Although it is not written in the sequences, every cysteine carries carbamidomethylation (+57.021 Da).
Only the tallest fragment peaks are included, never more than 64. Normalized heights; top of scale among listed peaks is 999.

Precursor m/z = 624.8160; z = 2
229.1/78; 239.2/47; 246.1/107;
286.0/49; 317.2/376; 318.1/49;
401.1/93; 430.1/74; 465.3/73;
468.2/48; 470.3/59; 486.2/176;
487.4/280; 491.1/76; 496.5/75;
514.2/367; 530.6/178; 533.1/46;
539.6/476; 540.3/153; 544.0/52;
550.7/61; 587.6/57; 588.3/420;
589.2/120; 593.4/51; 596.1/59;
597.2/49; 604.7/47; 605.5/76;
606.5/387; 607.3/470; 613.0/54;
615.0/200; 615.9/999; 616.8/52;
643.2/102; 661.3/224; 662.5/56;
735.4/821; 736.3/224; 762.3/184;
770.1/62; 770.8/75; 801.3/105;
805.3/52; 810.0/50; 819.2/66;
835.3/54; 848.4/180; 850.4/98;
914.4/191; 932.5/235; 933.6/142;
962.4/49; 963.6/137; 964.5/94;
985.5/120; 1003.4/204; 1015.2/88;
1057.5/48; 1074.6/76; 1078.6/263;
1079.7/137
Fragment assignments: 615.9 prec-H2O++, 735.4 y7, 539.6 y10++, 588.3 y6, 317.2 y3, 514.2 b5, 487.4 y5, 1078.6 y10, 932.5 b9, 661.3 b6, 736.3 y7 isotope, 1003.4 b10, 914.4 b9-H2O, 762.3 b7, 848.4 y8, 486.2 a5, 933.6 b9 isotope, 1079.7 y10 isotope, 963.6 y9, 589.2 y6 isotope, 985.5 b10-H2O, 246.1 y2, 801.3 b8-H2O, 643.2 b6-H2O, 964.5 y9 isotope, 401.1 b4, 229.1 y2-NH3, 1074.6 b11, 819.2 b8, 470.3 y5-NH3, 662.5 b6 isotope
Best match: GIDDIM[+15.9949]TGLAAR, very strong
Precursor error: -0.4 ppm; Source protein: Ferredoxin--NADP reductase, chloroplastic (KP509_32G074200, A0A8T2QW06); Location: 344-355; Taxon: Ceratopteris richardii; Precursor neutral mass: 1247.617 Da

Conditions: This one is from Ceratopteris richardii. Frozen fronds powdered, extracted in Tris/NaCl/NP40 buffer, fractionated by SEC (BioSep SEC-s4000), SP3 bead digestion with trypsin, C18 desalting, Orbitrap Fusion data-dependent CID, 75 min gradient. Sample conditions: run type: fraction series; material: frond extract; extract: native extract, size exclusion chromatography. Enzymatic digestion was performed using trypsin. Measurements were performed with Orbitrap Fusion as the instrument. Fragments were measured at unit resolution, so match them within 0.5 m/z.